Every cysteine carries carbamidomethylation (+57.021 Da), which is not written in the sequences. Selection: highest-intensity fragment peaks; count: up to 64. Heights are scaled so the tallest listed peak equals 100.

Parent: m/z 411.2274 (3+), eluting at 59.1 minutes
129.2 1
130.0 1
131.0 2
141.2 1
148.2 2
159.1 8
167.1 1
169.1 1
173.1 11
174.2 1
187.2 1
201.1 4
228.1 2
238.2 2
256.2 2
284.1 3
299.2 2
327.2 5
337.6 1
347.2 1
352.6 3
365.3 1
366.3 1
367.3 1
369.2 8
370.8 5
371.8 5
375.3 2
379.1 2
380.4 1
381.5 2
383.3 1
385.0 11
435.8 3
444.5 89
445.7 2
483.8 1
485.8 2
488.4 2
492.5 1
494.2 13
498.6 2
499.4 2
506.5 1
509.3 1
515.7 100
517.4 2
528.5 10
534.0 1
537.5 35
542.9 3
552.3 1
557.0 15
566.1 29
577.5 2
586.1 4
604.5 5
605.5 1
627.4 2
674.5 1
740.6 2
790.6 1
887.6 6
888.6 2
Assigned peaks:
m/z 148.2: y1+ +E
m/z 517.4: y4+ +KIK
m/z 604.5: y5+ +S
m/z 887.6: y7+ +PW
m/z 444.5: y7++
m/z 494.2: y8++ +V
m/z 537.5: y9++ +S
m/z 566.1: y10++ +G
m/z 173.1: b4++
m/z 542.9: b10++
m/z 499.4: y4-H2O+
m/z 528.5: y9-H2O++
m/z 557.0: y10-H2O++
m/z 327.2: b4-H2O+
m/z 605.5: y5+ M+1
m/z 888.6: y7+ M+1
Sequences that fit:
- TGSVPWSKIKE (near certain, 99%)
Modified residues: none
Chemical formula: C56H90N14O17
Precursor mass error: -0.4 ppm
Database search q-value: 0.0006
Order not shown by the fragments: P5-W6, K8-K10

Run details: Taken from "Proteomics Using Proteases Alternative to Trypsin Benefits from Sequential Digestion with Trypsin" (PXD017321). The biological source of the sample is Schizosaccharomyces pombe OY26. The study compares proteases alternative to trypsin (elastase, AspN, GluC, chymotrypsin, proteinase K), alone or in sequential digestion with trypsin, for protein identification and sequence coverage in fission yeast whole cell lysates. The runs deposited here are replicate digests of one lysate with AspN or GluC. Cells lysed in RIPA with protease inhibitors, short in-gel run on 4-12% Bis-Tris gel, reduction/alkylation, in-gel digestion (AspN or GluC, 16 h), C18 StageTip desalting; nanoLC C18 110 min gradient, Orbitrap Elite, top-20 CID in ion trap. Experimental condition: strain: oy26; material: whole cell lysate; extract: in-gel digest with GluC. Proteolysis: Glu-C. Fragment spectra were generated by CID and measured on LTQ Orbitrap Elite. Expect fragment mass errors of up to 0.5 m/z.